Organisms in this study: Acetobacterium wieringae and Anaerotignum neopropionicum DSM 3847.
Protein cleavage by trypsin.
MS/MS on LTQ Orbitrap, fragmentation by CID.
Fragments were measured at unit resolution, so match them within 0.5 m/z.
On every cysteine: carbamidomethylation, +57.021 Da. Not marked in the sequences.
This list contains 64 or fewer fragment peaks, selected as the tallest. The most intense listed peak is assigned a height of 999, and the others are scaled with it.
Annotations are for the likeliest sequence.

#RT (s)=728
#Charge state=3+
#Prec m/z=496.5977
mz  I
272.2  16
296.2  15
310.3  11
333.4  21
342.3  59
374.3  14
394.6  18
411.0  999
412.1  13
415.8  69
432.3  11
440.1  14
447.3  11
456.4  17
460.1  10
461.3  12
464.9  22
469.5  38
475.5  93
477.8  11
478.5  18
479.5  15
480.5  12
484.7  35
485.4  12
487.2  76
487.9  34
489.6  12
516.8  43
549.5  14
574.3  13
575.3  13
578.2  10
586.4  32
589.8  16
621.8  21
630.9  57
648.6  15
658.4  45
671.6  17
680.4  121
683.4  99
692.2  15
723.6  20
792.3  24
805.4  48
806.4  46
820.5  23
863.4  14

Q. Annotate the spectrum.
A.
586.4	y(5)+
683.4	y(6)+ +P
342.3	y(6)++
415.8	y(7)++ +M[Oxidation]
516.8	y(9)++ +SD
630.9	y(11)++ +LD
680.4	y(12)++ +V
658.4	b(6)+
805.4	b(7)+ +M[Oxidation]

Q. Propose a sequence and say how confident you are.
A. KVLDSDM[Oxidation]PPDVKK
Probability correct: 99%

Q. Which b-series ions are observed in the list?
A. b6 and b7.

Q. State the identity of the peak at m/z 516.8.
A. m/z 516.8 is y(9)++: the last 9 residues (SDMPPDVKK), charge 2+.